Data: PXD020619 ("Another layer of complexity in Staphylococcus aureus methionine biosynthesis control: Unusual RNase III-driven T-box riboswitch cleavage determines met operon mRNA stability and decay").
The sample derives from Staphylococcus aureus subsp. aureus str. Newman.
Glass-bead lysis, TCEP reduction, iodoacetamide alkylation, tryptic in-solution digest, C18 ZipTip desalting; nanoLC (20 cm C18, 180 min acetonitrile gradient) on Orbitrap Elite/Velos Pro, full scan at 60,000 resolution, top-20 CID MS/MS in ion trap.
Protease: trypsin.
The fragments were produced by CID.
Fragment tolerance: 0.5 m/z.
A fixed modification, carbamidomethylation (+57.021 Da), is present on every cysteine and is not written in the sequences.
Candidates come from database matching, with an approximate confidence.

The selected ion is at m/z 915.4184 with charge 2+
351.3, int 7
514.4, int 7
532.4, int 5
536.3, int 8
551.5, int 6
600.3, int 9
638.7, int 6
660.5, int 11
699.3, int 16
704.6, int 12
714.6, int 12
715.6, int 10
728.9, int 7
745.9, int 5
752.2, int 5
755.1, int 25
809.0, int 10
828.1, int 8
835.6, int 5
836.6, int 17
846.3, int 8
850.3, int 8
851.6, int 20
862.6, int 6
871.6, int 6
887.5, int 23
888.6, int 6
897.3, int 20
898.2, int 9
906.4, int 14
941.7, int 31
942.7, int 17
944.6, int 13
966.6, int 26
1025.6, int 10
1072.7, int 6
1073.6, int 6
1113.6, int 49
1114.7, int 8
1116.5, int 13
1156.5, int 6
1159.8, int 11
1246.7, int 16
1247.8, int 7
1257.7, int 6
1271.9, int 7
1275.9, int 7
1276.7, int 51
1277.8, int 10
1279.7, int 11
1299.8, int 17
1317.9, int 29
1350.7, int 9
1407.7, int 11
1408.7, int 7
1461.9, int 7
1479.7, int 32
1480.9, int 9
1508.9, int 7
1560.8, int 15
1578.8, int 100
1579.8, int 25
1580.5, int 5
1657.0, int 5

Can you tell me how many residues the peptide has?
15 residues in total.

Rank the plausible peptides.
GTYTMYFDHYAEVPK(+8.01)
Posterior probability: 99%

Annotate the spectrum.
y3 = 351.3 | y5 = 551.5 | y6 = 714.6 | y7 = 851.6 | y8 = 966.6 | y9 = 1113.6 | y10 = 1276.7 | y11 = 1407.7 | y11++ = 704.6 | y12 = 1508.9 | y12++ = 755.1 | b9 = 1116.5 | b10 = 1279.7 | b11 = 1350.7 | b12 = 1479.7 | b13 = 1578.8 | y12-H2O++ = 745.9 | b5-H2O = 536.3 | b6-H2O = 699.3 | b7-H2O = 846.3 | b13-H2O = 1560.8 | y13++ or a7 = 836.6 | prec-H2O++ = 906.4 | y9 iso1 = 1114.7 | y10 iso1 = 1277.8 | y11 iso1 = 1408.7 | b12 iso1 = 1480.9 | b13 iso1 = 1579.8

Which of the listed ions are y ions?
y3, y5, y6, y7, y8, y9, y10, y11 and y12.

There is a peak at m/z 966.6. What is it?
The ion y8 gives the peak at m/z 966.6; it corresponds to the last 8 residues (DHYAEVPK), charge 1+.

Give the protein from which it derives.
Elongation factor G (fusA, P68790), residues 666 to 680 (shared; other genes: 1).